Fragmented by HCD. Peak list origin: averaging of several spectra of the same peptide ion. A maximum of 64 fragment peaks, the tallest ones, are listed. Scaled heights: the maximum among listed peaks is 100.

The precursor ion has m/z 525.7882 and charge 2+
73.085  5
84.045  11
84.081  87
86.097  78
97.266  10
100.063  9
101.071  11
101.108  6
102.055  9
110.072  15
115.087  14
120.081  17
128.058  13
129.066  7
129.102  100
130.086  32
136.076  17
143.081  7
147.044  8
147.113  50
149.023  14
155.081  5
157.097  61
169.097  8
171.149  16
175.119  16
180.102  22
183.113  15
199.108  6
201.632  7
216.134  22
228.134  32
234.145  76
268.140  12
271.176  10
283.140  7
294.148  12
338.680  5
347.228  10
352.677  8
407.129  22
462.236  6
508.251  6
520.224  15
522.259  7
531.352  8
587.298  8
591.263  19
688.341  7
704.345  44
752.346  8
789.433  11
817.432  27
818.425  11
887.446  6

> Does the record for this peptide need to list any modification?
Yes; cyclisation to pyroglutamate on Q1.

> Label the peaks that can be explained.
mz,ion
147.113,y1
234.145,y2
347.228,y3
531.352,y5
268.140,b2
520.224,b4
591.263,b5
704.345,b6
352.677,b6++
817.432,b7
129.102,y1-H2O
130.086,y1-NH3
216.134,y2-H2O
84.045,a1
789.433,a7
84.081,Imm-K-NH3
86.097,Imm-L/I
101.108,Imm-K
110.072,Imm-H
818.425,b7 isotope

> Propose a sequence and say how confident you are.
Q[Gln->pyro-Glu]RHDALISK, 0.99

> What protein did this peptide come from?
Guanylate kinase (gmk, P60546), residues 195 to 203.

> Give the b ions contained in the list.
b2, b4, b5, b6 and b7.

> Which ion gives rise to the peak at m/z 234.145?
That's y2 at m/z 234.145, in other words the last 2 residues (SK), charge 1+.